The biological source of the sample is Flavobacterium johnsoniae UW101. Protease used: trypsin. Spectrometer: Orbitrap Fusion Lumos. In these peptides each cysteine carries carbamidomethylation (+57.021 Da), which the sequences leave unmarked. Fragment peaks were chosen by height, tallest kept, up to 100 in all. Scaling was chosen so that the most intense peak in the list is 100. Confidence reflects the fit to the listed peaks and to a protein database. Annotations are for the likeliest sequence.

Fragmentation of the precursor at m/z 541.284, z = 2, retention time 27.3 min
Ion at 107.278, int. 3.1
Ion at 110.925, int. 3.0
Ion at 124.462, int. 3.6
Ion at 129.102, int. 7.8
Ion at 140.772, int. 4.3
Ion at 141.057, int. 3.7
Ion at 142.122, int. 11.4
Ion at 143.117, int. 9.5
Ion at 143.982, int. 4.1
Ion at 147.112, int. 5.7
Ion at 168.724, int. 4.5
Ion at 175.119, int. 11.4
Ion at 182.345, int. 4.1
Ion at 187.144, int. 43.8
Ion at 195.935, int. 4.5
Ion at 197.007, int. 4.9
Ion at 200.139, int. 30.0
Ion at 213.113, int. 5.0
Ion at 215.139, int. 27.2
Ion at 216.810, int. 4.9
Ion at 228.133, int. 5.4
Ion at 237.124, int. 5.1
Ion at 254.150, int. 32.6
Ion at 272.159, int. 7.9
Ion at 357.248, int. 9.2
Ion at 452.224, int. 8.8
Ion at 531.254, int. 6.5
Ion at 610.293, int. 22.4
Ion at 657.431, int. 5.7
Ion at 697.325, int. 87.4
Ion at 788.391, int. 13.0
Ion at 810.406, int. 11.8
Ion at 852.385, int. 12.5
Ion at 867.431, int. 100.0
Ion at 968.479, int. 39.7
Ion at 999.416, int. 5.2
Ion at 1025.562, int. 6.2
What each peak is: y1 +R (175.12), y3 +YN (452.22), y5 +SA (610.29), y6 +S (697.33), y7 +I (810.41), y8 +G (867.43), y9 +T (968.48), b2 +IT (215.14), b3 +G (272.16), b3-H2O (254.15), a2 (187.14)
Peptide: ITGISSAYNR (0.99)
Molecular formula: C46H76N14O16 | Monoisotopic mass: 1080.5564 Da | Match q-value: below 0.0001 | From protein: GCN5-related N-acetyltransferase (Fjoh_0146, A5FNM8) | Measured neutral mass: 1080.553 Da | Residues whose order the peaks leave open: S6-A7, Y8-N9